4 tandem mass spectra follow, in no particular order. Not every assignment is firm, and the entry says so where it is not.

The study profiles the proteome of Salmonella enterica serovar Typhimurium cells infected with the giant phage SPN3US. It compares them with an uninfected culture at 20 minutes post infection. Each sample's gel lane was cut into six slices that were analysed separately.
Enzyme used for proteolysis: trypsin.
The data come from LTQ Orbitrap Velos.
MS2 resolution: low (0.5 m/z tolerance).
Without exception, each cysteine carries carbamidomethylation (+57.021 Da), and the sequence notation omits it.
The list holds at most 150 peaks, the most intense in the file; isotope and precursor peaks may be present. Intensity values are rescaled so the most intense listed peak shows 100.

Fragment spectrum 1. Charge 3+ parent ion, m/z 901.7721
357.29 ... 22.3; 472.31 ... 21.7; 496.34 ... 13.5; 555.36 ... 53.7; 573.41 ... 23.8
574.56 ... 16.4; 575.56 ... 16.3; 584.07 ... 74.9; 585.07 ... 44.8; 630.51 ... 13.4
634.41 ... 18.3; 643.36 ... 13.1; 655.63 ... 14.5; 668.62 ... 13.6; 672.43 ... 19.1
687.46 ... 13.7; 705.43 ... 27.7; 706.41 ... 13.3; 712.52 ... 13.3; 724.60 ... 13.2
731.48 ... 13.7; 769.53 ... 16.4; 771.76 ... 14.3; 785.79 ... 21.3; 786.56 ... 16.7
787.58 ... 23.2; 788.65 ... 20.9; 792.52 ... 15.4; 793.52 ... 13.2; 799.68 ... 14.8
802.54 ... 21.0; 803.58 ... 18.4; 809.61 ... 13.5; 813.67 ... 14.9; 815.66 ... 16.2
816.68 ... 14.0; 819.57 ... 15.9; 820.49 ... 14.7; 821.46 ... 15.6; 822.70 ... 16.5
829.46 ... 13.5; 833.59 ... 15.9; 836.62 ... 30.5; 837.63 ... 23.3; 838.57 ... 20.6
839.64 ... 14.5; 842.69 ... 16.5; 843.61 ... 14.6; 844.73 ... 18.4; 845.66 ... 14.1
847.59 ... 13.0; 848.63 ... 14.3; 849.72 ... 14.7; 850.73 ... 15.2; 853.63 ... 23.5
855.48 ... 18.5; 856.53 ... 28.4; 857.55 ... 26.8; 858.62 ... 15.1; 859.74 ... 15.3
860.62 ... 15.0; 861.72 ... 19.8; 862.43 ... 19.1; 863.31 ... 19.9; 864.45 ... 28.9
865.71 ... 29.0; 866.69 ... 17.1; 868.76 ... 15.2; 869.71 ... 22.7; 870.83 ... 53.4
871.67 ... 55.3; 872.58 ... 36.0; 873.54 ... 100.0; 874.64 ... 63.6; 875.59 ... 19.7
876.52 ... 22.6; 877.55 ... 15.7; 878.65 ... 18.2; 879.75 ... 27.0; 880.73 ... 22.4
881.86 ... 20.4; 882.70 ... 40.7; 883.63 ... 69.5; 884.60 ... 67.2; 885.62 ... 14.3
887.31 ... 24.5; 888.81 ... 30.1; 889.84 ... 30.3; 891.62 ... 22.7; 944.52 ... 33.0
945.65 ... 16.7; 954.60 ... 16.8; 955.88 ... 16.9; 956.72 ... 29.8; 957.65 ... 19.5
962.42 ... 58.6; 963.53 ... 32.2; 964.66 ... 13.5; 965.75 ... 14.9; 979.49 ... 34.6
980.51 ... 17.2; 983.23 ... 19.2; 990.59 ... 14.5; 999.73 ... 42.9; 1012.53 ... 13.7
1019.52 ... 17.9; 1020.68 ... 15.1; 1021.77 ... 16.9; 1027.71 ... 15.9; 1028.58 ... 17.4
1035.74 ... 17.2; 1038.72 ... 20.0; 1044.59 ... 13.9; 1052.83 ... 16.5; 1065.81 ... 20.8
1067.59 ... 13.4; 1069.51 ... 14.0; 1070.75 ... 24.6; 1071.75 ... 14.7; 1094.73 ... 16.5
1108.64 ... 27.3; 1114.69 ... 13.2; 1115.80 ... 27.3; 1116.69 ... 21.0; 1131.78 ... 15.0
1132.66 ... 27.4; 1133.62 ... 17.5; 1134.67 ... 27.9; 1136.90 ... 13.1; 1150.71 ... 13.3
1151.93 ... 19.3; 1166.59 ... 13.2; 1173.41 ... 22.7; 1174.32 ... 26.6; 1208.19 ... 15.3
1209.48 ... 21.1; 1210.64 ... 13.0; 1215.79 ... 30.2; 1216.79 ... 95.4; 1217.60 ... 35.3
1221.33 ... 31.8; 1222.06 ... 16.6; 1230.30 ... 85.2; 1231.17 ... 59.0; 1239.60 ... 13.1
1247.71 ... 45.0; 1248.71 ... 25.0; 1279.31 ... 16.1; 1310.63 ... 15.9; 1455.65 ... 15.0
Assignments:
y3 +LPK	357.29
y4 +D	472.31
y5 +T	573.41
y6 +V	672.43
y7 +M(+15.99)	819.57
y8 +C	979.49
y9 +E	1108.64
y10 +T	1209.48
y11 +T	1310.63
y12++ +I	712.52
y20++	1070.75
b6	634.41
b17++	862.43
b23++	1230.30
b23-H2O++	1221.33
y8 isotope	980.51
y10 isotope	1210.64
Assignment: SALQYASSVAGLMITTECM(+15.99)VTDLPK picked at isotope +1
Reliability: good, 90%

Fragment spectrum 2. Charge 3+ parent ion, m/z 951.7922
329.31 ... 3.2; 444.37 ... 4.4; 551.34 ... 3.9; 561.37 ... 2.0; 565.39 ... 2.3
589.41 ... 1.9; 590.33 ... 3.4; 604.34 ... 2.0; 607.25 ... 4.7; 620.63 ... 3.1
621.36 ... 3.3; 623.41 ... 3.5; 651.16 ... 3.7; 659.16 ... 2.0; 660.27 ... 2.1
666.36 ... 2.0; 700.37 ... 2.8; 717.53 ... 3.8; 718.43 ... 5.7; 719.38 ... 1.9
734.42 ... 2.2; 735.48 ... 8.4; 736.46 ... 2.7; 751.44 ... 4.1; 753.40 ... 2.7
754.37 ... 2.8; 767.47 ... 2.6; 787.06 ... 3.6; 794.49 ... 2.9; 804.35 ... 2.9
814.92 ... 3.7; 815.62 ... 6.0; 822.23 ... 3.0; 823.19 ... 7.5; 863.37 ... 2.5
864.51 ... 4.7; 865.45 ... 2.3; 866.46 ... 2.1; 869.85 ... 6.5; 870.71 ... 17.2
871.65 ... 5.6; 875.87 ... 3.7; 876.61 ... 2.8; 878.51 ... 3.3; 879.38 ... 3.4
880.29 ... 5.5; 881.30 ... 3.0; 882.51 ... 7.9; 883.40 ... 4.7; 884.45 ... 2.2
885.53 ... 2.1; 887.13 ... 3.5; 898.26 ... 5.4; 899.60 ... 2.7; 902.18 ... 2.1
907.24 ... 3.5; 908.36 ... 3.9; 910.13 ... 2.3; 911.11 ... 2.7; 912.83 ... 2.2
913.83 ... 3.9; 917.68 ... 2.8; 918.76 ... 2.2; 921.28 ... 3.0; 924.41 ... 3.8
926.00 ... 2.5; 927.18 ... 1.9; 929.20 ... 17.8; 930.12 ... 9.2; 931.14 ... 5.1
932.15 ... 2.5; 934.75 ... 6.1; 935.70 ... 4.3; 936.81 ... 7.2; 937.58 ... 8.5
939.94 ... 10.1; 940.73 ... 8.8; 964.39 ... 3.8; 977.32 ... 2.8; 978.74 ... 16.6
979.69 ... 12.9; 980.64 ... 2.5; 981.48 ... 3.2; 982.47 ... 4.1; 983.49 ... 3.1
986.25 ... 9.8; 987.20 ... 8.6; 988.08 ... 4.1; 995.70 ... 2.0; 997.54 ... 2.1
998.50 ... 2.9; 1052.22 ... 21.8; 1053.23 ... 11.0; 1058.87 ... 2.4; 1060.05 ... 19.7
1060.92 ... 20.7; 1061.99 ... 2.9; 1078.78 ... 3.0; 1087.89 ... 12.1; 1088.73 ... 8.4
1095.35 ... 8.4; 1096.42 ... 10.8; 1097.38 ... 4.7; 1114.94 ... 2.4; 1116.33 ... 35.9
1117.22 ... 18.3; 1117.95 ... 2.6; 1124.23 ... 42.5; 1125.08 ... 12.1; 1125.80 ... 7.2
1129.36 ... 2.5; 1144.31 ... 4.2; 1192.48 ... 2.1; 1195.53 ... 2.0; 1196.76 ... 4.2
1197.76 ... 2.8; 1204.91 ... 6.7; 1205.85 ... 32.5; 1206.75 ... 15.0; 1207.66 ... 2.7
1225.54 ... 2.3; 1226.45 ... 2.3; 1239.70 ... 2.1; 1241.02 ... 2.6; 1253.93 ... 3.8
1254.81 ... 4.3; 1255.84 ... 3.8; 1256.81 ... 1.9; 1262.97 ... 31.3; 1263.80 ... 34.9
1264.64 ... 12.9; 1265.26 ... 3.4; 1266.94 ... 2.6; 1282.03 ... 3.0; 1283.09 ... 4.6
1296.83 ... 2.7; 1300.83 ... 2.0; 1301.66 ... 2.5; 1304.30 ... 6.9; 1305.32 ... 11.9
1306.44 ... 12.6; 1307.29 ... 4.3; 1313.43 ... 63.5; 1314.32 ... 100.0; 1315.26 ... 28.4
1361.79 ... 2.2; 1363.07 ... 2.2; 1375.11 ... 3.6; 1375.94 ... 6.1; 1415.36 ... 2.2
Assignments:
y4	551.34
y5 +D	666.36
y6 +T	767.47
y18++	986.25
y19++ +F	1060.05
y20++ +A	1095.35
y21++ +G	1124.23
y22++ +Y	1205.85
y23++ +D	1262.97
y24++ +T	1313.43
b3 +NLT	329.31
b5 +DY	607.25
b7 +GA	735.48
b8 +F	882.51
b9 +V	981.48
b10 +D	1096.42
b19-H2O++	978.74
b7 isotope	736.46
b8 isotope	883.40
b10 isotope	1097.38
Assignment: NLTDYGAFVDLGGVDGLLH(+15.99)ITDM(+15.99)AWK
Reliability: speculative, 35%
Also possible: NLTDYGAFVDLGGVDGLLHITDM(+15.99)AW(+15.99)K, speculative, 15%; NLTDYGAFVDLGGVDGLLH(+15.99)ITDMAW(+15.99)K, speculative, 10%
The peaks do not settle the modification site.

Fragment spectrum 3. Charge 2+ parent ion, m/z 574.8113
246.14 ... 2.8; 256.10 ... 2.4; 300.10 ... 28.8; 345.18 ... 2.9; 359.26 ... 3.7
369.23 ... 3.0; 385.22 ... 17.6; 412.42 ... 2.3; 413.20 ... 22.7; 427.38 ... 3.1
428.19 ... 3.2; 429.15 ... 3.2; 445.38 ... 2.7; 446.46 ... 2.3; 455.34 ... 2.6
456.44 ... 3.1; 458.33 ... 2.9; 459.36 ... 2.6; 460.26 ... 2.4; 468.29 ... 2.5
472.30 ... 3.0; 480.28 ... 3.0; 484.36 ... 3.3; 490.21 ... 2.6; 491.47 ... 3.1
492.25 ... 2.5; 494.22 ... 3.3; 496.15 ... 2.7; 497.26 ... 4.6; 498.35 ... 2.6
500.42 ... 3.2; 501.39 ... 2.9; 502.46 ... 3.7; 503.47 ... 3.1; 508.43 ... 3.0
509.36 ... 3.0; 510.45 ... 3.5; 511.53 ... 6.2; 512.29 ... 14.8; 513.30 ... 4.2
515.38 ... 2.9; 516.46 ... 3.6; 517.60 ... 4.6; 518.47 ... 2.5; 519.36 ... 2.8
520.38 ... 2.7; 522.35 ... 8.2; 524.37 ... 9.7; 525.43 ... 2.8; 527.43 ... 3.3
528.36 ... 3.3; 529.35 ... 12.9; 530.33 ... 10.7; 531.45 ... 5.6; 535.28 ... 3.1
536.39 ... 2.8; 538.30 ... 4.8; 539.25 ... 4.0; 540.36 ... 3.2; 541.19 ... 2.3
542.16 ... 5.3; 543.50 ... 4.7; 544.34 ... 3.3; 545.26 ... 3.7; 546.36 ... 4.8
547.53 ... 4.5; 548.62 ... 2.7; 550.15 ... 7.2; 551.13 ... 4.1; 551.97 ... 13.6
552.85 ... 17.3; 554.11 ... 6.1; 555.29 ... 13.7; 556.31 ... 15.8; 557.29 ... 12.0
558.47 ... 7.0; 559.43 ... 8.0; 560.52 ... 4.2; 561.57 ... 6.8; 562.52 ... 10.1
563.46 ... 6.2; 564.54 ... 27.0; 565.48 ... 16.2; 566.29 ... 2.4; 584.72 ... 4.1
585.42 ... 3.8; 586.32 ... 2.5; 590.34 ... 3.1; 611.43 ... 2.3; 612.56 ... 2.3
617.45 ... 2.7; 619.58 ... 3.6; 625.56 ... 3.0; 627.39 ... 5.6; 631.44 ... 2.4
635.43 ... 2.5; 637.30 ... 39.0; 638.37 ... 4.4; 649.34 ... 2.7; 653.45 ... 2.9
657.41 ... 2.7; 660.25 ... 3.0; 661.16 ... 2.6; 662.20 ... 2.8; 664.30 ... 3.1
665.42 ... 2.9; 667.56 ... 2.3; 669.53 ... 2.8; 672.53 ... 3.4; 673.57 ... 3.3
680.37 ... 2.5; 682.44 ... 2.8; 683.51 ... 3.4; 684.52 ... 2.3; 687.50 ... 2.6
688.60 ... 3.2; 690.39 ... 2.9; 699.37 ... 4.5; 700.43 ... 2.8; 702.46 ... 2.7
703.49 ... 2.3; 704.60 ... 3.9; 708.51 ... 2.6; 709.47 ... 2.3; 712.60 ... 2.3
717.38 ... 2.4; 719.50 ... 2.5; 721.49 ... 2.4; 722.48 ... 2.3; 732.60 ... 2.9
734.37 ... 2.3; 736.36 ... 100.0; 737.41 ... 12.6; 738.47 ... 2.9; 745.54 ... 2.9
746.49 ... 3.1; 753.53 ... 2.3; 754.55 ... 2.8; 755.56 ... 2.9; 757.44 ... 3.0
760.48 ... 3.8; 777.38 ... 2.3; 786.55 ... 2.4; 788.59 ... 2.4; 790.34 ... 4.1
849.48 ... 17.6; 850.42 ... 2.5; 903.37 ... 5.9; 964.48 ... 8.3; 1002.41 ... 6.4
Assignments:
y2 +VK	246.14
y3 +L	359.26
y4 +Y	522.35
y5 +D	637.30
y6 +V	736.36
y7 +I	849.48
y8 +D	964.48
b3 +(+26.02)-TGD	300.10
b4 +I	413.20
b5 +V	512.29
b7 +DY	790.34
b5-H2O	494.22
a4	385.22
b5 isotope	513.30
y5 isotope	638.37
y6 isotope	737.41
y7 isotope	850.42
Assignment: (+26.02)-TGDIVDYLVK
Reliability: good, 90%

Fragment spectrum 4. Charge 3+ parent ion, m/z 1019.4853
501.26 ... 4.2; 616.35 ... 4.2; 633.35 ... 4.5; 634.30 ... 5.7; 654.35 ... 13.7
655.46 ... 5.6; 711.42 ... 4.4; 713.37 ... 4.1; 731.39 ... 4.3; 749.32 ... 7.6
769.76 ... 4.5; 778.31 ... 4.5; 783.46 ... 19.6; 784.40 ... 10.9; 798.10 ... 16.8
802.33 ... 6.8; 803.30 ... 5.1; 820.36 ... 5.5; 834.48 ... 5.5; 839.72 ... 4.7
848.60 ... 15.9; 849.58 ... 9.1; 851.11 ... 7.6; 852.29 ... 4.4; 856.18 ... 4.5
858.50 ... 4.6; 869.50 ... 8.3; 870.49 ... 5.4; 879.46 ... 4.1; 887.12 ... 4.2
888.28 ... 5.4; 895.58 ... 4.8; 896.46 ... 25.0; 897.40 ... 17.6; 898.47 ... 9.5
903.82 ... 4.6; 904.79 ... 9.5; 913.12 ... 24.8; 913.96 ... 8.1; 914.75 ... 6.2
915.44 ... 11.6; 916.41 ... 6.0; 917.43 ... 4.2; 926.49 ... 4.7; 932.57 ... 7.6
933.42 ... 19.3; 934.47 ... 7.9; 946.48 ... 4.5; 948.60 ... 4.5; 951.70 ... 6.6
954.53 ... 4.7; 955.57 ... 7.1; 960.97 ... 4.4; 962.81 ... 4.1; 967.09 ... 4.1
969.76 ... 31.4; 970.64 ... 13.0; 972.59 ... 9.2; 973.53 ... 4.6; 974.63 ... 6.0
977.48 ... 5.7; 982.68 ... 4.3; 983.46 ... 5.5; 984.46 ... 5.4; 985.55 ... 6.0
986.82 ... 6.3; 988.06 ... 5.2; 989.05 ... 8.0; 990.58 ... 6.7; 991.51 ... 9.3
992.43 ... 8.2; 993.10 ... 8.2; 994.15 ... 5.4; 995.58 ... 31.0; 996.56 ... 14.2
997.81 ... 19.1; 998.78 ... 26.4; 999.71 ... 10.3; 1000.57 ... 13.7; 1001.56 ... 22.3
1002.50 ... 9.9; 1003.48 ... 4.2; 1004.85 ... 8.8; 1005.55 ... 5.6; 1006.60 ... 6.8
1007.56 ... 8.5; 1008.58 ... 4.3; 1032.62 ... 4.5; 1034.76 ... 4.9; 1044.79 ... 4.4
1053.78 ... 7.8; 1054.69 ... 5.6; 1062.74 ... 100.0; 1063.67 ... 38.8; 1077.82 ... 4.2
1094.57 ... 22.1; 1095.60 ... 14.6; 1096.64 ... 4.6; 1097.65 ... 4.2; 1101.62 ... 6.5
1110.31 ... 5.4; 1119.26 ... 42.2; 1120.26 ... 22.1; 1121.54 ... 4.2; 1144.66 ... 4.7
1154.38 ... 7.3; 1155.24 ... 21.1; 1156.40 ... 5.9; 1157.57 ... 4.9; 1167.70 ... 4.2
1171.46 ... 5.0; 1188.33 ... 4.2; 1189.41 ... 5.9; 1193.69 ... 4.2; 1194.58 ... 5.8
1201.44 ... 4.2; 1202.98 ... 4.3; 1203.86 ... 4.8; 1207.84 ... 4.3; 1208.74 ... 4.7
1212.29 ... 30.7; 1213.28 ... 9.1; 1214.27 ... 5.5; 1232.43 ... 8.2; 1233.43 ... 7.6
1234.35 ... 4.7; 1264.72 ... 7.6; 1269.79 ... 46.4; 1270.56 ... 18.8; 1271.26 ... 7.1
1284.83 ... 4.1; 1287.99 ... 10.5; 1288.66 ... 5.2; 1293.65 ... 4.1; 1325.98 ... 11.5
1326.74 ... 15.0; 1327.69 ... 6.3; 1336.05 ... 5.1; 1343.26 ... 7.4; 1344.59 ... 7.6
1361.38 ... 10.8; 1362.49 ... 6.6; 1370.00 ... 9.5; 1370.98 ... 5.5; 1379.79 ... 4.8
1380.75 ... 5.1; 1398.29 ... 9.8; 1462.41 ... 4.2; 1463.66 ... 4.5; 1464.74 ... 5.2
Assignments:
y5	654.35
y6 +E	783.46
y7 +L	896.46
y8 +V	995.58
y9 +V	1094.57
y10 +V	1193.69
y11 +A	1264.72
y12 +D	1379.79
y15++ +GSA	798.10
y16++ +T	848.60
y17++ +E	913.12
y18++ +L	969.76
y20++ +GE	1062.74
y21++ +L	1119.26
y23++ +DA	1212.29
y24++ +D	1269.79
y26++ +SL	1370.00
y27++ +G	1398.29
b7	634.30
b8 +D	749.32
b9 +A	820.36
b10 +L	933.42
b13 +GEL	1232.43
b6-H2O	501.26
b10-H2O	915.44
y5 isotope	655.46
y6 isotope	784.40
y7 isotope	897.40
b10-H2O isotope	916.41
b10 isotope	934.47
y8 isotope	996.56
y9 isotope	1095.60
b13 isotope	1233.43
y12 isotope	1380.75
Assignment: M(+15.99)GGGSLDDALGELETGSADAVVVLENDLHR
Reliability: firm, 99%